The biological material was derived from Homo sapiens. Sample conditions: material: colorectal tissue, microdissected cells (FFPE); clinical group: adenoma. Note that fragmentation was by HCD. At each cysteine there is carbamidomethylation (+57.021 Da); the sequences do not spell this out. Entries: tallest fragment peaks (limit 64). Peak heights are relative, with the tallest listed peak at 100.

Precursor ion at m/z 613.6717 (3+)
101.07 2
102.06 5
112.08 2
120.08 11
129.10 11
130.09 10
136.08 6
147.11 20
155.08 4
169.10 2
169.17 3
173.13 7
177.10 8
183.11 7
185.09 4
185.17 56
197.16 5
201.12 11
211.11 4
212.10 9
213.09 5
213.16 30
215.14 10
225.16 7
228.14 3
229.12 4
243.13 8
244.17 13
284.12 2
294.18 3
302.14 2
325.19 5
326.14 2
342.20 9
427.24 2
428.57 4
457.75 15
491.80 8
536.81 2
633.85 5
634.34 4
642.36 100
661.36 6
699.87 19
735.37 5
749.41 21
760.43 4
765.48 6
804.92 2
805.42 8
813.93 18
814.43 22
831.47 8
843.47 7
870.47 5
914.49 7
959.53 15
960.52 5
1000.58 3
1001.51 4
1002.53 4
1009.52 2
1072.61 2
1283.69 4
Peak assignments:
y1: 147.11
y5: 661.36
y6: 760.43
y7: 831.47
y8: 959.53
y9: 1072.61
y9++: 536.81
y11++: 642.36
y12++: 699.87
y13++: 749.41
y14++: 813.93
y15++: 870.47
b2: 213.16
b3: 342.20
y1-H2O: 129.10
y1-NH3: 130.09
y11-NH3++: 633.85
y14-H2O++: 804.92
a2: 185.17
internal-DP-CO: 185.09
internal-EV-CO: 201.12
internal-EV-H2O: 211.11
internal-PN: 212.10
internal-DP: 213.09
internal-LE-CO: 215.14
internal-NI: 228.14
internal-EV: 229.12
internal-LE: 243.13
internal-PNI: 325.19
imm Q: 101.07
imm E: 102.06
y14++ M+1: 814.43
Interpretation: VLEVDPNIQAVRTQEK (99%)
Modifications: none | Calculated mass: 1837.9898 Da | Source protein: Keratin, type II cytoskeletal 8 (KRT8, P05787) | Location: 77-92 | Protein's organism: Homo sapiens | Observed mass: 1837.993 Da